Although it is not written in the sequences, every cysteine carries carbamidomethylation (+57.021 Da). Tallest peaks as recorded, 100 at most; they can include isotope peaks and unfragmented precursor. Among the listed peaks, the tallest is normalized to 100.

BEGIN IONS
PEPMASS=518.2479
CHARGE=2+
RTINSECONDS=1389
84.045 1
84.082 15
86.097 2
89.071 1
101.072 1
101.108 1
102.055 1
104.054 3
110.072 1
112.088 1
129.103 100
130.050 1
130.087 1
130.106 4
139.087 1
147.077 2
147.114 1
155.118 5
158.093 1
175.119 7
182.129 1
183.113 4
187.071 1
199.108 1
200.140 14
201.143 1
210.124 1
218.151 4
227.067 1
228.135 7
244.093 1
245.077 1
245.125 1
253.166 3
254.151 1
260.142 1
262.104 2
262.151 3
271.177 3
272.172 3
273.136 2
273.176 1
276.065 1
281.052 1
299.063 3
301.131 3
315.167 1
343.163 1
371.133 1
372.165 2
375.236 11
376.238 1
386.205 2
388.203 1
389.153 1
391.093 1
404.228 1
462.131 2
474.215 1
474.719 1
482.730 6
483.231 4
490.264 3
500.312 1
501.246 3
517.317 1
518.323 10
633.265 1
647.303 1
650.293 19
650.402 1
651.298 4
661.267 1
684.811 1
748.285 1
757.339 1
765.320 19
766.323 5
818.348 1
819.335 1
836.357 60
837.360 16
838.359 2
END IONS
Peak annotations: y7 (836.357) | y5 (650.293) | y6 (765.320) | y7 iso1 (837.360) | imm. K-NH3 (84.082) | b2 (200.140) | y3 (375.236) | y1 (175.119) | y8++ (482.730) | y6 iso1 (766.323) | y5 iso1 (651.298) | b2-NH3 (183.113) | y8++ iso1 (483.231) | y4 (490.264) | b3 (271.177) | y2 (262.151) | b3-H2O (253.166) | imm. L/I (86.097) | b4 (386.205) | int(ADCD) (462.131) | y7 iso2 (838.359) | imm. R-NH3 (112.088) | y3 iso1 (376.238) | b2-H2O (182.129) | b6 (661.267) | imm. K (101.108) | int(DCD) (391.093) | int(DC) (276.065) | y7-NH3 (819.335) | y2-NH3 (245.125) | y7-H2O (818.348) | b2 iso1 (201.143) | y8-NH3++ (474.215) | b3-NH3 (254.151) | y8-NH3++ iso1 (474.719) | int(KAD) (315.167) | y5-NH3 (633.265) | int(AD) (187.071) | y1-NH3 (158.093)
Peptide matches:
1. AKADCDISR [0.99]
Modifications: only the fixed ones
Monoisotopic mass: 1034.4815 Da
Share of listed intensity explained: 56%
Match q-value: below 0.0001
From protein: Myosin phosphatase Rho-interacting protein (Mprip, P97434)
Neutral mass: 1034.481 Da
Residues the ladder does not order: none

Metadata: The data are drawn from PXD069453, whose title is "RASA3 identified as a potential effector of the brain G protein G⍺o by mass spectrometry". Taxonomy: Mus musculus. Experimental condition: material: whole brain lysate immunoprecipitate; treatment: anti-Gαo IP, GDP; dose: 100 µM nucleotide; extract: gel plug in-gel tryptic digest. The sample was digested using trypsin. Measurements were performed with Q Exactive Plus as the instrument.